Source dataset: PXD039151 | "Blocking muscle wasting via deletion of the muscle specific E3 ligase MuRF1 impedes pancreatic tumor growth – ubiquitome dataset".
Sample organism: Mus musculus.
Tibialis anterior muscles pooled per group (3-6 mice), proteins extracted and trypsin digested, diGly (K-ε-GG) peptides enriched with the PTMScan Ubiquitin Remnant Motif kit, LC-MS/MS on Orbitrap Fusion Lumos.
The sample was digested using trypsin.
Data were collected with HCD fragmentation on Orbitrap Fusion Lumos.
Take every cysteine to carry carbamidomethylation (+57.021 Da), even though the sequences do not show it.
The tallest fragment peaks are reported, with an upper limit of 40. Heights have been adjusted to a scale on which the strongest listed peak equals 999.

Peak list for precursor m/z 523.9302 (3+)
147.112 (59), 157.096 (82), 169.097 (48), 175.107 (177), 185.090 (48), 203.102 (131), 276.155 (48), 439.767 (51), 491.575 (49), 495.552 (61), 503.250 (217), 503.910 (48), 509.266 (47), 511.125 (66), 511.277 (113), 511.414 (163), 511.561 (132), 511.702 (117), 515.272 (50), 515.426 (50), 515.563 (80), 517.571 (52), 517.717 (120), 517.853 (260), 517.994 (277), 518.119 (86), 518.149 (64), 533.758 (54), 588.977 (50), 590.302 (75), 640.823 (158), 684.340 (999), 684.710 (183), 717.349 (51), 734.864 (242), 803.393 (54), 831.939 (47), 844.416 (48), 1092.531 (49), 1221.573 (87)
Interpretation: TTSTLQREETFEK, probability 99%
Mods: none
Elemental formula: C66H108N18O26
Calculated mass: 1568.7682 Da
Backbone bonds with an ion: 7 of 12
Protein: Myomesin-1 (Myom1, Q62234)
Protein positions: 207-219
Species: Mus musculus
Measured neutral mass: 1568.769 Da
Stretches of unproven order: Q6-F11
Identified fragments: y1+ 147.112, y2+ 276.155, y8++ 533.758, y9++ 590.302, y10++ 640.823, y11++ 684.340, y12++ 734.864, b2+ 203.102, b2-H2O+ 185.090, a2+ 175.107